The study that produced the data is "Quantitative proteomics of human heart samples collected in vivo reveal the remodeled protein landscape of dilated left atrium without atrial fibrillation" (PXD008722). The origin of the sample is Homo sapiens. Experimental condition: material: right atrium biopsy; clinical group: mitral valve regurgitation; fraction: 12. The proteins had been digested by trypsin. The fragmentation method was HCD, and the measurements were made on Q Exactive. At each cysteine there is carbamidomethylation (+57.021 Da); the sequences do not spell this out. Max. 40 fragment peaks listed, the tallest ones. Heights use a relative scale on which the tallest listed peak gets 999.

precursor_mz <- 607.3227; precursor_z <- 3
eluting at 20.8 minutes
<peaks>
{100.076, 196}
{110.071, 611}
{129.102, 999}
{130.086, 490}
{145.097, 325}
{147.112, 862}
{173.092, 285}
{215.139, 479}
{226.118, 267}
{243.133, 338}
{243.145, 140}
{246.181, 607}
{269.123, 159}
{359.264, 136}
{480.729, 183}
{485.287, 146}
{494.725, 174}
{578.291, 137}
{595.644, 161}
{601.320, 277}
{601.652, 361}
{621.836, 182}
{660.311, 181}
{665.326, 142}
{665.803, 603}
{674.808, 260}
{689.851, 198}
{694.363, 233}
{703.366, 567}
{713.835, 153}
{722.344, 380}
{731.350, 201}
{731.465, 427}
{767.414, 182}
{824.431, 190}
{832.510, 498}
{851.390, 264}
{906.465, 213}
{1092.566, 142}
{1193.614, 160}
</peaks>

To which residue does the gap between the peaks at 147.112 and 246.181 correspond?
The observed gap, 99.069, agrees with the residue mass of valine (V), 99.068.

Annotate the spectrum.
y1 +K = 147.112, y2 +V = 246.181, y3 +I = 359.264, y7 = 731.465, y8 +T = 832.510, y9^2+ +H = 485.287, y12^2+ +GTD = 621.836, y13^2+ +Y = 703.366, y14^2+ +K = 767.414, y15^2+ +N = 824.431, b2 +AT = 173.092, b5 +NKY = 578.291, b8 +GTD = 851.390, b9^2+ +H = 494.725, b13^2+ = 674.808, b14^2+ +L = 731.350, y1-H2O = 129.102, y1-NH3 = 130.086, y13-H2O^2+ = 694.363, b3-H2O = 269.123, b13-H2O^2+ = 665.803, b14-H2O^2+ = 722.344, a2 = 145.097, p-H2O^3+ = 601.320, p-NH3^3+ = 601.652, int(TL) = 215.139, int(NK) = 243.145, H immonium = 110.071

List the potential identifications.
#1 ATNKYGTDHTSATLIVK | 0.99
Probable co-eluting peptide: LEEAGGATSVQIEM[Oxidation]NKK [z=3] - b2 = 243.133, y5 = 665.326, y7 = 906.465, y9 = 1092.566, y10 = 1193.614